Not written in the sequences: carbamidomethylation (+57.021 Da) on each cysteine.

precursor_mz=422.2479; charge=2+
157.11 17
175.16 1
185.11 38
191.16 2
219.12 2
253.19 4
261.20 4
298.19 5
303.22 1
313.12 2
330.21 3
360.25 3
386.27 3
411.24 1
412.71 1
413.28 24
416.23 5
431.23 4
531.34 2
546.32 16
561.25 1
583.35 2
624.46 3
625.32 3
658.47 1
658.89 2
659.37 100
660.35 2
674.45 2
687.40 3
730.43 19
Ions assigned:
261.20,y3+ +GGK
360.25,y4+ +V
431.23,y5+ +A
546.32,y6+ +D
659.37,y7+ +L
330.21,y7++
730.43,y8+ +A
185.11,b2+ +IA
298.19,b3+ +L
583.35,b6+ +DAV
157.11,a2+
660.35,y7+ iso1
Call: IALDAVGGK
Chance of being right: 99%
Chemical formula: C37H66N10O12; Theoretical neutral mass: 842.4862 Da; Mass error: -5.8 ppm; Bonds covered: 6 of 8; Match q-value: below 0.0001; Protein match: Sugar phosphate transporter domain-containing protein (AB1Y20_005503, A0AB34J6Q9); Protein positions: 30-38; Protein's organism: Prymnesium parvum; Order not fixed by the main ion series: G7-K9

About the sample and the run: The material is from Prymnesium parvum. Sample details: strain: 12B1; material: lyophilized cell pellet; extract: tryptic peptides (urea/SDS lysate). The digestion used trypsin. Note that the data were acquired on Orbitrap Fusion with CID fragmentation. The fragment scans are low resolution (about ±0.5 m/z).